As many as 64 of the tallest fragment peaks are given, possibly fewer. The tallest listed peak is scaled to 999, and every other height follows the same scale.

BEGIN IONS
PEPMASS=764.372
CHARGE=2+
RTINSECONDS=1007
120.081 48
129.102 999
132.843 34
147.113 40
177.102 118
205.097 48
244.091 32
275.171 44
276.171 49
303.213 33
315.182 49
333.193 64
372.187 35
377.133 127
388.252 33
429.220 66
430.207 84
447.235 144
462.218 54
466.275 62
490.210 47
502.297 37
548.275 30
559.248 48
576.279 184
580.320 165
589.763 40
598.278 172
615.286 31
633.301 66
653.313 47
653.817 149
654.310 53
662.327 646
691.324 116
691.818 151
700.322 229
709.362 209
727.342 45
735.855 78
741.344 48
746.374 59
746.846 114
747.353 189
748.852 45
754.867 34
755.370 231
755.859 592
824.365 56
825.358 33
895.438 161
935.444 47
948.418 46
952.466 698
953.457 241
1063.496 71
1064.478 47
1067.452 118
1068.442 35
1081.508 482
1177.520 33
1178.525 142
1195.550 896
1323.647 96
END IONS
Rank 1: GFKNEGWENYRK (0.99)
Matched intensity: 80%
Bonds covered: 11 of 11
Protein match: Nitroreductase (Celly_2843, F0RBL0)
Organism: Cellulophaga lytica
Measured neutral mass: 1526.729 Da
Fragment annotation:
147.113: y1
303.213: y2
466.275: y3
580.320: y4
709.362: y5
895.438: y6
952.466: y7
1081.508: y8
1195.550: y9
598.278: y9++
1323.647: y10
662.327: y10++
735.855: y11++
205.097: b2
333.193: b3
447.235: b4
576.279: b5
633.301: b6
948.418: b8
691.324: b11++
129.102: y1-H2O
935.444: y7-NH3
1063.496: y8-H2O
1064.478: y8-NH3
1178.525: y9-NH3
589.763: y9-NH3++
653.313: y10-H2O++
653.817: y10-NH3++
727.342: y11-NH3++
315.182: b3-H2O
429.220: b4-H2O
430.207: b4-NH3
559.248: b5-NH3
615.286: b6-H2O
177.102: a2
755.370: p-H2O++
755.859: p-NH3++
244.091: internal NE
276.171: internal FK
372.187: internal KNE
120.081: imm. F

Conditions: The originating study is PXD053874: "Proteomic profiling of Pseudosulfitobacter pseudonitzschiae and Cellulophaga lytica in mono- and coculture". The study covers Cellulophaga lytica and Pseudosulfitobacter pseudonitzschiae. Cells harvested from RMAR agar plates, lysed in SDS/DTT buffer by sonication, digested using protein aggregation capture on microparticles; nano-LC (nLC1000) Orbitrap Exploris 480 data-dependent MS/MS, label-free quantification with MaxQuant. The proteins had been digested by trypsin. The mass spectrometer used was Orbitrap Exploris 480, with HCD as the fragmentation method.